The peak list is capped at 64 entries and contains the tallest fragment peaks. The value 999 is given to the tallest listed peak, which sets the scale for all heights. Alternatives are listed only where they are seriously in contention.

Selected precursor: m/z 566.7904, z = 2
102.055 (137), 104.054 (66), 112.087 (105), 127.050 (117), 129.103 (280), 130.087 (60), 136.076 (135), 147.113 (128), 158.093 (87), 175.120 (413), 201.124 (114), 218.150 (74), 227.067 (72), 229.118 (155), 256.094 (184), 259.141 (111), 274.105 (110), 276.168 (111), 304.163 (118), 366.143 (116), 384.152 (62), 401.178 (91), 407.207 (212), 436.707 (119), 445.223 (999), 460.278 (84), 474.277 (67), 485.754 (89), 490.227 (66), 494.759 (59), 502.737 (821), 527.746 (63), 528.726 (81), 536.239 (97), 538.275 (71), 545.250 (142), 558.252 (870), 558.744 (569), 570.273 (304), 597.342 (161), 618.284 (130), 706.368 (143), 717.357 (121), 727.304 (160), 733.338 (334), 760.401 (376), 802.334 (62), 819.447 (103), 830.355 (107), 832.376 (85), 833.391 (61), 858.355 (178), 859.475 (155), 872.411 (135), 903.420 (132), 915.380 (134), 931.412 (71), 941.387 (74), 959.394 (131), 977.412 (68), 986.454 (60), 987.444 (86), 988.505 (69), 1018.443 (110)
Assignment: GSEVYHELAK [99%]
Formula: C50H77N13O17
Calculated mass: 1131.5560 Da
Mass error: +9.0 ppm
Bonds covered: 9 of 9
From protein: Sporulation initiation inhibitor protein Soj (SAMN02745219_00800, A0A1M6D308)
Order not fixed by the main ion series: none
Identified fragments: 147.113 [y1+], 218.150 [y2+], 460.278 [y4+], 597.342 [y5+], 760.401 [y6+], 859.475 [y7+], 988.505 [y8+], 494.759 [y8++], 538.275 [y9++], 274.105 [b3+], 536.239 [b5+], 802.334 [b7+], 986.454 [b9+], 129.103 [y1-H2O+], 130.087 [y1-NH3+], 201.124 [y2-NH3+], 485.754 [y8-H2O++], 127.050 [b2-H2O+], 256.094 [b3-H2O+], 102.055 [immonium E], 136.076 [immonium Y]
Looks chimeric with: EDRYYMTR (2+), giving 175.120 [y1+], 276.168 [y2+], 401.178 [b3+], 407.207 [y3+], 570.273 [y4+], 727.304 [b5+], 733.338 [y5+], 959.394 [b7+]

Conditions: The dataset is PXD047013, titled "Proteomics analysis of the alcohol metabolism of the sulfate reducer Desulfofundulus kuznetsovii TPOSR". In terms of species, the sample is from Desulfofundulus sp. TPOSR. The sample: strain: TPOSR (DSM 110707); genome: GCF_011393055.1; material: cells; treatment: lactate (20 mM) as electron donor; time: mid-exponential phase. Proteins were cut into peptides with trypsin. Acquisition: HCD on Orbitrap Exploris 480.